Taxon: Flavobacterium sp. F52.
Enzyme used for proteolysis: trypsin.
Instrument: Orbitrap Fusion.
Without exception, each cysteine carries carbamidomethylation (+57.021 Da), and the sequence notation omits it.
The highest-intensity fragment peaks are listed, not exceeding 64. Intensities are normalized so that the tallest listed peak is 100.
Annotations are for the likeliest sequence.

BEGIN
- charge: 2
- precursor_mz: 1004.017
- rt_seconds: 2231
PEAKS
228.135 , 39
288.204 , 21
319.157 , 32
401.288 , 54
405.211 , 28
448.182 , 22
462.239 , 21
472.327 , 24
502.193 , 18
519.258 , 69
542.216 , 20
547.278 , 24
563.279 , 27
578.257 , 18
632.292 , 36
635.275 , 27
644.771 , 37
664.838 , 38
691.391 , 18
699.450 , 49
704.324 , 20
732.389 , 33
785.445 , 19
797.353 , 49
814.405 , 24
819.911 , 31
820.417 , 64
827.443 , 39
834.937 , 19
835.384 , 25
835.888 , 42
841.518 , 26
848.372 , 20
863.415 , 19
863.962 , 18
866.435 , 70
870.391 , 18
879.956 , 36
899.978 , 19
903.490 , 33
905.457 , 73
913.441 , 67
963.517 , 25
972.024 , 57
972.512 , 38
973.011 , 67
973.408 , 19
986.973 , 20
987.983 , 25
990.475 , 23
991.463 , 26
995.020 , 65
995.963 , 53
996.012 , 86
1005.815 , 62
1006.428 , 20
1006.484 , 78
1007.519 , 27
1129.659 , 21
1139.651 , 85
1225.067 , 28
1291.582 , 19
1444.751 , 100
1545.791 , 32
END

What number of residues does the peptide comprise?
Length: 20 residues.

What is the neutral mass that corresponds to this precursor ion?
Neutral mass: 2006.019 Da; formula: (m/z − 1.00728) × 2.

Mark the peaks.
y2 +IR: 288.204
y3 +L: 401.288
y4 +A: 472.327
y7 +GVA: 699.450
y9 +AA: 841.518
y12 +SPN: 1139.651
y15 +SM[Oxidation]A: 1444.751
y16 +T: 1545.791
b3 +YLQ: 405.211
b4 +G: 462.239
b5 +T: 563.279
b7 +SM[Oxidation]: 797.353
b6-H2O: 632.292
b13-NH3: 1291.582
prec-CH4SO++: 972.024
prec-H2O++: 995.020
internal-AGV: 228.135

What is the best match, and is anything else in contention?
YLQGTSM[Oxidation]ASPNAAGVAALIR 0.99

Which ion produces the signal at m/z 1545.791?
m/z 1545.791 is y16: the last 16 residues (TSMASPNAAGVAALIR), charge 1+.

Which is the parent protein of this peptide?
Cell wall-associated protease (wprA, A0AAC9D0M0, Flavobacterium anhuiense), residues 457 to 476; number of other genes with the same peptide: 2.

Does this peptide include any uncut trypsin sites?
No missed cleavages.